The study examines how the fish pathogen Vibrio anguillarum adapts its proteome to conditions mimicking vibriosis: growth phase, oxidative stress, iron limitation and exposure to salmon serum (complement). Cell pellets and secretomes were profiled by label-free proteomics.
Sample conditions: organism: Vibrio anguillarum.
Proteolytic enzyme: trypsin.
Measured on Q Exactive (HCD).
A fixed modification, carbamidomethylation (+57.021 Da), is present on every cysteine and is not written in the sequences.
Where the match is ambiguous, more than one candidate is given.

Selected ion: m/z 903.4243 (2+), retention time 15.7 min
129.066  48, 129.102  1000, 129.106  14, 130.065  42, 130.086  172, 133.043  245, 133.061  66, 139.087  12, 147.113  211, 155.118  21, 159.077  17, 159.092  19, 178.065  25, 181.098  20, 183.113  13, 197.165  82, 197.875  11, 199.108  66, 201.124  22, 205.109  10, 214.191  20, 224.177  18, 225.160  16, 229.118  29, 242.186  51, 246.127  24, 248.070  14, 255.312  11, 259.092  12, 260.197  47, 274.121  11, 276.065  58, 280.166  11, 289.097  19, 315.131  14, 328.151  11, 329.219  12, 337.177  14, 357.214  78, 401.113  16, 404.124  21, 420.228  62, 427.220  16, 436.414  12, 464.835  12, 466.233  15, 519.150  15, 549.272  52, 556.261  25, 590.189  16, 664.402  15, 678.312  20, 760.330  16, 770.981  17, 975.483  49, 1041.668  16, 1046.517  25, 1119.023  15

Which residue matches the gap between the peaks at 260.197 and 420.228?
The interval measures 160.031 and matches cysteine (C) with carbamidomethylation, residue mass 160.031.

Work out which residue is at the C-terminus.
Lysine [K].

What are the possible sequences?
* KIDCQDAPTVEECIK (99%)

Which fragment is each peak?
y1 at 147.113, y2 at 260.197, y3 at 420.228, y4 at 549.272, y5 at 678.312, y8 at 975.483, y9 at 1046.517, b2 at 242.186, b3 at 357.214, b6 at 760.330, y1-H2O at 129.102, y1-NH3 at 130.086, b2-H2O at 224.177, b2-NH3 at 225.160, b10-NH3²⁺ at 556.261, a2 at 214.191, a3 at 329.219, QDA internal at 315.131, DCQ internal at 404.124, PTVE internal at 427.220, DCQD internal at 519.150, immonium C(cam) at 133.043

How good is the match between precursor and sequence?
The theoretical value, m/z 903.4240, yields a relative error of +0.3 ppm.

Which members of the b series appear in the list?
b2, b3 and b6.